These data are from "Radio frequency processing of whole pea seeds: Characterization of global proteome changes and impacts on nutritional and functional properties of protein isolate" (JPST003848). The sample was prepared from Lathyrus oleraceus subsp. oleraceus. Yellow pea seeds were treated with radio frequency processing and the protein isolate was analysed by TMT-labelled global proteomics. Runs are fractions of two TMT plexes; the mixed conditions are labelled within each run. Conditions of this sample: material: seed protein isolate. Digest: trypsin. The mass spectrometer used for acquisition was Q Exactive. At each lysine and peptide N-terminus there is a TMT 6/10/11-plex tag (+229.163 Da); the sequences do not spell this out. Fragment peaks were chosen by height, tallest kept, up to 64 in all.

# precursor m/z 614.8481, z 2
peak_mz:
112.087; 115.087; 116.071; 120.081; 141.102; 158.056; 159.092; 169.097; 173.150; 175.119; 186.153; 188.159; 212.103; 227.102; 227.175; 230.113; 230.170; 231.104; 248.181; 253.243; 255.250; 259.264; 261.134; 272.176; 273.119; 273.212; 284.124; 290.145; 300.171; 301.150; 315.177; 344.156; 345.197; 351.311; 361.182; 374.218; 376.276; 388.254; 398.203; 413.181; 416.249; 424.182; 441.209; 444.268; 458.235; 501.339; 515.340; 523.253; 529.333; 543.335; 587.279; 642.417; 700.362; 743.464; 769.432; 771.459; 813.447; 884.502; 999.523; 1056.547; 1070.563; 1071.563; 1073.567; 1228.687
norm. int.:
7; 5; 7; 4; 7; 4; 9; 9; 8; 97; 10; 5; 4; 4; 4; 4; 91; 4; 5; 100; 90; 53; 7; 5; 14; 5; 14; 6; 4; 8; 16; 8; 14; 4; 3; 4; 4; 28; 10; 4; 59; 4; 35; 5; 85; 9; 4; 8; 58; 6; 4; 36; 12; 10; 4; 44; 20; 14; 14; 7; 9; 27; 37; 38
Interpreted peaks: 112.087 -> R-NH3 immonium | 141.102 -> internal PA-CO | 159.092 -> W immonium | 169.097 -> internal PA | 175.119 -> y1 | 227.102 -> internal EP | 227.175 -> internal IL | 230.170 -> intact tag | 273.119 -> y2-NH3 | 284.124 -> internal PAD | 290.145 -> y2 | 344.156 -> y3-NH3 | 361.182 -> y3 | 388.254 -> a1 | 416.249 -> b1 | 441.209 -> y4-NH3 | 458.235 -> y4 | 501.339 -> a2 | 529.333 -> b2 | 587.279 -> y5 | 642.417 -> b3 | 700.362 -> y6 | 743.464 -> a4 | 771.459 -> b4 | 813.447 -> y7 | 1228.687 -> p
Best candidate: WILEPADR
ID confidence: very high, 99%
Close rivals: nothing close
Chemical formula: C54[13C]4H90N13[15N]O15
Calculated mass: 1227.6815 Da
Mass error: +0.2 ppm
Bond coverage: 7 of 7
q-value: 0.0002
Measured neutral mass: 1227.682 Da
Order not fixed by the main ion series: none